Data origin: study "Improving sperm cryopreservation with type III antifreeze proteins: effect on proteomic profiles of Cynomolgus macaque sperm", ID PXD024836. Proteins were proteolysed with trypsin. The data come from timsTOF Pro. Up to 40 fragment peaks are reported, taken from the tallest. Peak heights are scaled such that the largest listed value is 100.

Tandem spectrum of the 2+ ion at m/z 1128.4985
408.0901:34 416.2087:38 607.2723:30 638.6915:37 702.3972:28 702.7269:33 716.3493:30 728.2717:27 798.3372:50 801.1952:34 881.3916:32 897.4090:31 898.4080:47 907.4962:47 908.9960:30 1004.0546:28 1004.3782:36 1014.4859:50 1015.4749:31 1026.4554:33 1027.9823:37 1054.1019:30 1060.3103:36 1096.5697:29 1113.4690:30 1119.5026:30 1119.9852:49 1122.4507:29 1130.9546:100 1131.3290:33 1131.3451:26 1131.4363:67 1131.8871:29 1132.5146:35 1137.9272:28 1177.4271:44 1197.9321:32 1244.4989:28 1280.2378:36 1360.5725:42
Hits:
  PEC(cam)SPLNVESEPNSPQTQDK: 0.85
Modifications: carbamidomethylation on C3
Elemental formula: C92H146N26O38S
Calculated monoisotopic mass: 2255.0012 Da
Intensity explained: 25%
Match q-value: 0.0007
Stretches of unproven order: P1-E2, C3-N7, P12-S14, P15-K20
Peak labels: 798.34 b7; 1014.49 y9; 1119.99 prec-NH3++; 1026.46 b9; 897.41 b8; 1015.47 y18++; 1113.47 b10; 1119.50 prec-H2O++; 607.27 y11-NH3++; 716.35 y6